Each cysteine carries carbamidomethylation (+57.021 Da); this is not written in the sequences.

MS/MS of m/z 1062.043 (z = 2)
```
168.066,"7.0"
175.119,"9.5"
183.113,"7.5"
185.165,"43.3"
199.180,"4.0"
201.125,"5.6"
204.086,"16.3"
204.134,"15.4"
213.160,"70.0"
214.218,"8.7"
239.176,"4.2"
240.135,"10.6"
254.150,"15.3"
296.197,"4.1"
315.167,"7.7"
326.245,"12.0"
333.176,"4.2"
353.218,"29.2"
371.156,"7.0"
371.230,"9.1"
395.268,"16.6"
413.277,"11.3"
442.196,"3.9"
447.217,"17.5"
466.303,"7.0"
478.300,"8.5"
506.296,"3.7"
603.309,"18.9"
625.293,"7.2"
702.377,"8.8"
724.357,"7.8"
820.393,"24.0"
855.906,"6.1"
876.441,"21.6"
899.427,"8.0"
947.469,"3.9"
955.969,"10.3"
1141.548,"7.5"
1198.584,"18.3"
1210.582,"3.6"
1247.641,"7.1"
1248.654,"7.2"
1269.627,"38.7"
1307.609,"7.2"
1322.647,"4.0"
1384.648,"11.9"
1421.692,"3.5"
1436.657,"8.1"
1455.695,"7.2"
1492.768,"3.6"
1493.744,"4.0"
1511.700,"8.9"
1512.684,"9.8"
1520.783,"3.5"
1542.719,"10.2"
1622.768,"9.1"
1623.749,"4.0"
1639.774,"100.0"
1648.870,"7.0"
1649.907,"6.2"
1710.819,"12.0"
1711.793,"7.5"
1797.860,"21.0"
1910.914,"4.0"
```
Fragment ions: 183.113: internal IS-H2O, 185.165: a2, 201.125: internal IS, 204.134: y2, 213.160: b2, 315.167: y3-H2O, 326.245: b3, 333.176: y3, 395.268: b4-H2O, 413.277: b4, 447.217: y4, 466.303: b5-H2O, 603.309: y6, 702.377: y7, 820.393: y16^2, 855.906: y17^2, 876.441: b9, 899.427: y18^2, 947.469: b10, 955.969: y19^2, 1247.641: y12, 1248.654: y12 M+1, 1322.647: b13, 1384.648: y13, 1421.692: b14, 1455.695: y14, 1520.783: b15, 1542.719: y15, 1622.768: y16-NH3, 1639.774: y16, 1710.819: y17, 1797.860: y18, 1910.914: y19
Proposed peptide: VIISAPSADAPMFVVGVNEGK with a sodium ion in place of a proton (+21.982 Da); the site is not settled [highly likely, 90%]
From protein: Glyceraldehyde-3-phosphate dehydrogenase (DPMN_123012, A0A9D4GTI0)
Precursor neutral mass: 2122.071 Da

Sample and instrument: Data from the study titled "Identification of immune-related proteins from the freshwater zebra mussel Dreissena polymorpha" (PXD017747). The sample analysed here came from Dreissena polymorpha. Protease for the digest: trypsin. The instrument was Q Exactive HF.